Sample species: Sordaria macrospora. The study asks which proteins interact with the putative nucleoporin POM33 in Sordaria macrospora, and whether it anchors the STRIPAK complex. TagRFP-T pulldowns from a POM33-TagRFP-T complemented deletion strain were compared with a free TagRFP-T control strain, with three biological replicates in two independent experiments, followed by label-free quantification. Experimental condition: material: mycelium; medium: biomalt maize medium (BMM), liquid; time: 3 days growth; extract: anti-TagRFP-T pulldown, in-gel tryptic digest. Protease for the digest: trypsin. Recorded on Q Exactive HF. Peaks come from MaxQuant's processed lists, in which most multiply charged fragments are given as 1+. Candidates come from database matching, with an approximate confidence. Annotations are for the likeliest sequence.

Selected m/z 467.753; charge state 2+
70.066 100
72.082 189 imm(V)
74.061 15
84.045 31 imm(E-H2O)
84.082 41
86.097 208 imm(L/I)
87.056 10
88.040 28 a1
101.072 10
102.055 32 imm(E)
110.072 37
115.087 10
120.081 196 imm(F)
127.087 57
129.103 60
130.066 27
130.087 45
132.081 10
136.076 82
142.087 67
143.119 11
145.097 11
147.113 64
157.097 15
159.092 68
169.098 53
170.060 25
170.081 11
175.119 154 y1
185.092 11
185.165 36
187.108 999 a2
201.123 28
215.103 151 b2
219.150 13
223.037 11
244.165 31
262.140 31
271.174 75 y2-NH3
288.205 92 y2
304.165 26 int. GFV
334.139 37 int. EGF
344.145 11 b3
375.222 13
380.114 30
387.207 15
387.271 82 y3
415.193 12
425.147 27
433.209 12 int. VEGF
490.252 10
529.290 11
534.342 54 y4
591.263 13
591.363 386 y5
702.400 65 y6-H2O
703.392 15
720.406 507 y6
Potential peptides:
1) DVEGFVIR | 0.99
Chemical formula: C42H67N11O13
Matched intensity: 75%
Bond coverage: 6 of 7
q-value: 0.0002
From protein: tRNA ligase (SMACR_07337, A0A8S8ZJL0)
Protein positions: 420-427
Measured neutral mass: 933.491 Da
Order not shown by the fragments: D1-V2